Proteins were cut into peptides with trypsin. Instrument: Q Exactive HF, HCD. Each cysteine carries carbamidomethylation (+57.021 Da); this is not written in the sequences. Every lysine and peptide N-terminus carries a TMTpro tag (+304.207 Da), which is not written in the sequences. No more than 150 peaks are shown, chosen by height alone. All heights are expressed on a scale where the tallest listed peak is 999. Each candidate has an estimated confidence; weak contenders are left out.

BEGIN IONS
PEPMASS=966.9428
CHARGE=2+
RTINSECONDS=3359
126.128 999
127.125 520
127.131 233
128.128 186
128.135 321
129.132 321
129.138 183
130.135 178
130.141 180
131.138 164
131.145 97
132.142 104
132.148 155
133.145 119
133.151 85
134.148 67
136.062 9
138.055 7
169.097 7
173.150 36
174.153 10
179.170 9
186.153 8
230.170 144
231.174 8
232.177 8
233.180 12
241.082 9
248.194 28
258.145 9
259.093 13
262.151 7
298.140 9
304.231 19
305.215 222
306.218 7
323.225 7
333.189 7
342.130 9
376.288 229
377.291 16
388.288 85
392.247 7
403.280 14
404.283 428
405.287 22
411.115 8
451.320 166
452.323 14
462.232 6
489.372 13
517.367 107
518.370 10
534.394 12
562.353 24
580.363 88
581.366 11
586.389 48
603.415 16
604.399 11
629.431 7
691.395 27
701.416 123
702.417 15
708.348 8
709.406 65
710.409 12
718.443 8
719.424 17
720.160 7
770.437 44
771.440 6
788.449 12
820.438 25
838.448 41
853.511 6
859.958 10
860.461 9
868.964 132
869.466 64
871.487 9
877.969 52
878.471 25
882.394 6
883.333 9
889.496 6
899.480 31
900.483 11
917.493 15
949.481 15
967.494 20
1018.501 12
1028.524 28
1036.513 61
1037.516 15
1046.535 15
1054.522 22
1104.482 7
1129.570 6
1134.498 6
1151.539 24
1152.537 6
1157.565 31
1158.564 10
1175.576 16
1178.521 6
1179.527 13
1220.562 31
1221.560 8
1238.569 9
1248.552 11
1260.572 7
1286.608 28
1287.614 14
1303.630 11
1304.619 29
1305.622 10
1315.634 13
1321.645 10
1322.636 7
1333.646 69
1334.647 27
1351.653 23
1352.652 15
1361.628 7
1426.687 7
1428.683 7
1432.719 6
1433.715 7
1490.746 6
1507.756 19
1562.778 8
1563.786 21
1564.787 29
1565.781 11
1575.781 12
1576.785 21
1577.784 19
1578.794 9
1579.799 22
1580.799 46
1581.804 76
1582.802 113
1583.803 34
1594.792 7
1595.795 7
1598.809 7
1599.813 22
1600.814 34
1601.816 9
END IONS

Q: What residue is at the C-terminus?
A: The residue is lysine (K).

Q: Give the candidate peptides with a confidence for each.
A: VLS(ph)DS(ph)EEEEK
Probability: 99%
Could also be: none

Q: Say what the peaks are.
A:
mz,ion
451.320,y1 +K
580.363,y2 +E
709.406,y3 +E
838.448,y4 +E
1134.498,y6 +S(ph)E
404.283,b1 +V
517.367,b2 +L
562.353,y2-H2O
691.395,y3-H2O
820.438,y4-H2O
949.481,y5-H2O
1036.513,y6-H3PO4
1151.539,y7-H3PO4
586.389,b3-H3PO4
701.416,b4-H3PO4
376.288,a1
489.372,a2
241.082,internal EE-H2O
259.093,internal EE
305.215,tag ion
126.128,reporter ion
127.125,reporter ion
127.131,reporter ion
128.128,reporter ion
128.135,reporter ion
129.132,reporter ion
129.138,reporter ion
130.135,reporter ion
130.141,reporter ion
131.138,reporter ion
131.145,reporter ion
132.142,reporter ion
132.148,reporter ion
133.145,reporter ion
133.151,reporter ion
134.148,reporter ion
306.218,tag ion M+1
377.291,a1 M+1
405.287,b1 M+1
452.323,y1 M+1
518.370,b2 M+1
581.366,y2 M+1
702.417,b4-H3PO4 M+1
710.409,y3 M+1
1037.516,y6-H3PO4 M+1
1152.537,y7-H3PO4 M+1

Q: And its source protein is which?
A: PH-interacting protein (Phip, Q8VDD9), residues 1279 to 1288.